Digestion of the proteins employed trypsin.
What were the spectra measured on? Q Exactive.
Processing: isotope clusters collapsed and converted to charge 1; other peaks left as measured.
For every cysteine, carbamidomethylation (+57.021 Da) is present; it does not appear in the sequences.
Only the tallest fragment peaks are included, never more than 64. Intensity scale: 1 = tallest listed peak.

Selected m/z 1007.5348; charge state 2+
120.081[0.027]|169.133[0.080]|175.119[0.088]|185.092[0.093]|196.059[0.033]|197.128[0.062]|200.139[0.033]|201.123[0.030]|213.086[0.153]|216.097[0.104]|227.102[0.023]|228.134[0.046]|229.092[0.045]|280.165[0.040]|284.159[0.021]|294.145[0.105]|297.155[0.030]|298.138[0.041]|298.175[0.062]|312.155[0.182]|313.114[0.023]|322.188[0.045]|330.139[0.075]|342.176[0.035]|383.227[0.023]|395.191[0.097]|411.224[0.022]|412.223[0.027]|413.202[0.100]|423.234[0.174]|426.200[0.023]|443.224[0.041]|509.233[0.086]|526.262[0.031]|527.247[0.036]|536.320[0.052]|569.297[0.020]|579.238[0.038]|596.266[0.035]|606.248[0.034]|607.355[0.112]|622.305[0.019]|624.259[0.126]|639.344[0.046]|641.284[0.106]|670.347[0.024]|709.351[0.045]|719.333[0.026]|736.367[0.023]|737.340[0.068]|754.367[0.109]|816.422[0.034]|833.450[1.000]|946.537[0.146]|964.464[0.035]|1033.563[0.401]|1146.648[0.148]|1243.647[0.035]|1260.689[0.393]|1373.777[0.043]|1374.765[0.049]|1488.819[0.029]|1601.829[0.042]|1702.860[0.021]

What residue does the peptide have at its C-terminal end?
Arginine, R.

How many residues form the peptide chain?
Residue count: 18.

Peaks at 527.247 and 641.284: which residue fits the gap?
Spacing 114.037 -> asparagine (N), residue mass 114.043.

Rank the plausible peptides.
DPVTNNINLSIPEAITFR - 0.99

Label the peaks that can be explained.
175.119 (y(1)+); 322.188 (y(2)+); 423.234 (y(3)+); 536.320 (y(4)+); 607.355 (y(5)+); 833.450 (y(7)+); 946.537 (y(8)+); 1033.563 (y(9)+); 1146.648 (y(10)+); 1260.689 (y(11)+); 1373.777 (y(12)+); 213.086 (b(2)+); 312.155 (b(3)+); 413.202 (b(4)+); 527.247 (b(5)+); 641.284 (b(6)+); 754.367 (b(7)+); 816.422 (y(7)-NH3+); 294.145 (b(3)-H2O+); 395.191 (b(4)-H2O+); 509.233 (b(5)-H2O+); 624.259 (b(6)-NH3+); 736.367 (b(7)-H2O+); 737.340 (b(7)-NH3+); 964.464 (b(9)-NH3+); 185.092 (a(2)+); 284.159 (a(3)+); 169.133 (PV-CO internal); 197.128 (PV internal); 200.139 (NI-CO internal); 201.123 (VT internal); 216.097 (TN internal); 227.102 (PE internal); 228.134 (NI internal); 229.092 (NN internal); 280.165 (PVT-H2O internal); 298.138 (PEA internal); 298.175 (PVT internal); 330.139 (TNN internal); 342.176 (NNI internal); 411.224 (IPEA internal); 443.224 (TNNI internal); 526.262 (PVTNN internal); 639.344 (PVTNNI internal); 120.081 (imm. F)

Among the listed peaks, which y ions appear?
y1, y2, y3, y4, y5, y7, y8, y9, y10, y11 and y12.